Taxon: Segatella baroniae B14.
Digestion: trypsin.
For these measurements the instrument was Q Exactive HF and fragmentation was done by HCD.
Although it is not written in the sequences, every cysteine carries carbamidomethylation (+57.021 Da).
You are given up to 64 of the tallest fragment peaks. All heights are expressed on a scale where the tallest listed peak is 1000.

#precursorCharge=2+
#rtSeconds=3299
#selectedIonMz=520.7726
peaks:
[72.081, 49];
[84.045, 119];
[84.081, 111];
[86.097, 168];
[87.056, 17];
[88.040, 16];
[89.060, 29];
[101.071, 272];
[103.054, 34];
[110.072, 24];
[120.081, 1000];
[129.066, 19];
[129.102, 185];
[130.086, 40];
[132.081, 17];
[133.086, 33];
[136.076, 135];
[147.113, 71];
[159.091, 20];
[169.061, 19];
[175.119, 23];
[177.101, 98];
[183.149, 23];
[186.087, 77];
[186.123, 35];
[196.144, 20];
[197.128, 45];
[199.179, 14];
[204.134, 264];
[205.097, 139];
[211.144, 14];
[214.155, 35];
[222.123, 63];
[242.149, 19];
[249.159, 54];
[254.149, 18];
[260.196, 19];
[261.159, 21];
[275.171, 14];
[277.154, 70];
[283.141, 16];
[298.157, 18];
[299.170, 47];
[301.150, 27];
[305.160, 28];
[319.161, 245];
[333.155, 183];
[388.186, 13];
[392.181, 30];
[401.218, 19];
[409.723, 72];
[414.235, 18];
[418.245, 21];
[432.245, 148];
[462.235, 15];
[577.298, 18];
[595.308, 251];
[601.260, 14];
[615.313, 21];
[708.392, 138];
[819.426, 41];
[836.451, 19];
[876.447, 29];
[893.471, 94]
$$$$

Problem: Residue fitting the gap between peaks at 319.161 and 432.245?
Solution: Delta = 113.084; match: leucine or isoleucine (L/I) (residue mass 113.084).

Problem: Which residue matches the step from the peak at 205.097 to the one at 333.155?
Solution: Observed 128.058, residue mass 128.059, matched to glutamine (Q).

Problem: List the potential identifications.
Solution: FGQIYLN[Deamidated]GK - confident

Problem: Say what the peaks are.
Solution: y1 = 147.11 | y2 = 204.13 | y3 = 319.16 | y4 = 432.25 | y5 = 595.31 | y5²⁺ = 298.16 | y6 = 708.39 | y7 = 836.45 | y8 = 893.47 | b2 = 205.10 | b3 = 333.16 | y1-H2O = 129.10 | y1-NH3 = 130.09 | y2-H2O = 186.12 | y3-H2O = 301.15 | y4-H2O = 414.24 | y7-NH3 = 819.43 | y8-NH3 = 876.45 | a2 = 177.10 | a3 = 305.16 | int(GQ) = 186.09 | int(QI-CO) = 214.16 | int(QI) = 242.15 | int(IY-CO) = 249.16 | int(IY) = 277.15 | int(GQI) = 299.17 | int(YLN[Deamidated]) = 392.18 | int(GQIY) = 462.24 | imm(Q-NH3) = 84.05 | imm(K-NH3) = 84.08 | imm(L/I) = 86.10 | imm(Q) = 101.07 | imm(F) = 120.08 | imm(Y) = 136.08

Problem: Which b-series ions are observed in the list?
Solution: b2 and b3.

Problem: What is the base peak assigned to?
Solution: At m/z 120.081: imm(F), corresponding to the immonium ion of phenylalanine.

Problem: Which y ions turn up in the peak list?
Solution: y1, y2, y3, y4, y5, y6, y7 and y8.

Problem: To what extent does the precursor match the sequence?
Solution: Expected m/z 520.7742; deviation -3.1 ppm.